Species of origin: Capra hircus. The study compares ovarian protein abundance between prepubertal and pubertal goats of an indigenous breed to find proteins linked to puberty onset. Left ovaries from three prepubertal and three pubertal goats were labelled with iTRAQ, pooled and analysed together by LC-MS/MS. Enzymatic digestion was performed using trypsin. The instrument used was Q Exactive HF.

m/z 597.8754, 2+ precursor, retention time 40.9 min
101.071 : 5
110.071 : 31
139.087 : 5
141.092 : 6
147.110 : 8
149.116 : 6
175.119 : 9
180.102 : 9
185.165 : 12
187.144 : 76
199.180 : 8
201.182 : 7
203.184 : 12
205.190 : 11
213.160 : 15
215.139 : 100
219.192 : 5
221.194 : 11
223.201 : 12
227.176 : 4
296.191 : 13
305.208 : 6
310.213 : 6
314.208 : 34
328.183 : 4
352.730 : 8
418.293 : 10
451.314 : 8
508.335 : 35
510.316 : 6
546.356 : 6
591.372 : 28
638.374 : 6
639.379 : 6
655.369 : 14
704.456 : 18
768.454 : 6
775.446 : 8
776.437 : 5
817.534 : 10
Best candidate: TLVLLM[Oxidation]GK[iTRAQ8plex], very strong
Molecular formula: C47[13C]7H99N12[15N]O14S; Theoretical neutral mass: 1193.7360 Da; Precursor mass error: +0.2 ppm; Cleavages seen: 6 of 7; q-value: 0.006; Precursor neutral mass: 1193.736 Da
Fragment assignments: y1 = 451.314, y2 = 508.335, y3 = 655.369, y4 = 768.454, b2 = 215.139, b3 = 314.208, y3-CH4SO = 591.372, y4-CH4SO = 704.456, y5-CH4SO = 817.534, b3-H2O = 296.191, a2 = 187.144, int. LV-CO = 185.165, int. LV = 213.160, cleaved tag = 305.208